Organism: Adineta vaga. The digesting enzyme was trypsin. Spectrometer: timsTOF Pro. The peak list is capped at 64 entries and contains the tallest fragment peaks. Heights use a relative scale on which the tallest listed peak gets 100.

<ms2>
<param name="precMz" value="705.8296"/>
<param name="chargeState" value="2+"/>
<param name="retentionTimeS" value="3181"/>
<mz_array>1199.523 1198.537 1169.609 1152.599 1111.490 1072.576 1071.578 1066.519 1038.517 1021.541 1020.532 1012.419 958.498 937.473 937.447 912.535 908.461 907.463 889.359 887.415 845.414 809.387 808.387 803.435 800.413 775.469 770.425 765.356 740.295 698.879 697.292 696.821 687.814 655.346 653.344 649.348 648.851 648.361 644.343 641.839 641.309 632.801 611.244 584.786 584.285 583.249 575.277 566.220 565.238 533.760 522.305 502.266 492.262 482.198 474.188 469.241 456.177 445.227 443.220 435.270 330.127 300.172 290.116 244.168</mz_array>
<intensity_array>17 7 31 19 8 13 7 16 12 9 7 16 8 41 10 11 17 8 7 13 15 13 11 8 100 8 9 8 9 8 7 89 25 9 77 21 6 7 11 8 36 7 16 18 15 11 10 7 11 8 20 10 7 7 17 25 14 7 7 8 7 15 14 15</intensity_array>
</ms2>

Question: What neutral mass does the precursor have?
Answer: It is 1409.645 Da, since (m/z − 1.00728) × 2 gives that value.

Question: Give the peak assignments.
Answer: 435.270 y3 | 456.177 b4-H2O | 469.241 y7^2 | 474.188 b4 | 482.198 NTEH internal | 522.305 y4 | 533.760 y8^2 | 575.277 y9-H2O^2 | 583.249 a5 | 584.285 y9^2 | 584.786 y9^2 M+1 | 611.244 b5 | 632.801 y10-NH3^2 | 641.309 y10^2 | 653.344 y5 | 696.821 precursor-H2O^2 | 740.295 b6-H2O | 800.413 y6 | 889.359 b7 | 937.473 y7 | 1066.519 y8

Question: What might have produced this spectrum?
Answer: ENTEHFMSLFR - very high, 99%
Probably mixed in: WLVSC(+57.02)SADMSVR, 2+, precursor 705.83. Ions: 300.172 b2 | 492.262 y4 | 765.356 y7 | 1012.419 y9 | 1111.490 y10